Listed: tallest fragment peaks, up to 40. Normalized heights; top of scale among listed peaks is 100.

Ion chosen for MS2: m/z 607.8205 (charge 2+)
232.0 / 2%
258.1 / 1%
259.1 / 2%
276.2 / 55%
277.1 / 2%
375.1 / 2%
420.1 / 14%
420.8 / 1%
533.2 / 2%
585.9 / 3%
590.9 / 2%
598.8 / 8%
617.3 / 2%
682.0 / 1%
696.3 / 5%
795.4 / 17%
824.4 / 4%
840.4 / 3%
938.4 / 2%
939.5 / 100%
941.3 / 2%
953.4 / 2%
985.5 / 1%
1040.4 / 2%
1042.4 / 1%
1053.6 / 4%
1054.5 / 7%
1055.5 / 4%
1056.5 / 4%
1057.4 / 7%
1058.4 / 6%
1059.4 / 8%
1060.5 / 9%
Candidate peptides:
- [iTRAQ8plex]-DLYQDTR, probability 99%
Elemental formula: C45[13C]7H83N14[15N]O18
Theoretical neutral mass: 1213.6246 Da
Precursor mass error: +1.5 ppm
Explained intensity: 73%
Cleavages seen: 6 of 6
Observed mass: 1213.626 Da
Interpreted peaks: 939.5 = b5; 276.2 = y2; 795.4 = y6; 420.1 = b1; 598.8 = precursor-H2O++; 696.3 = b3; 824.4 = b4; 533.2 = b2; 1040.4 = b6; 259.1 = y2-NH3; 258.1 = y2-H2O

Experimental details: The origin of the sample is Saccharomyces cerevisiae. The peptides come from proteins digested with trypsin. MS/MS fragmentation: CID. Fragment m/z values are accurate only to about 0.5.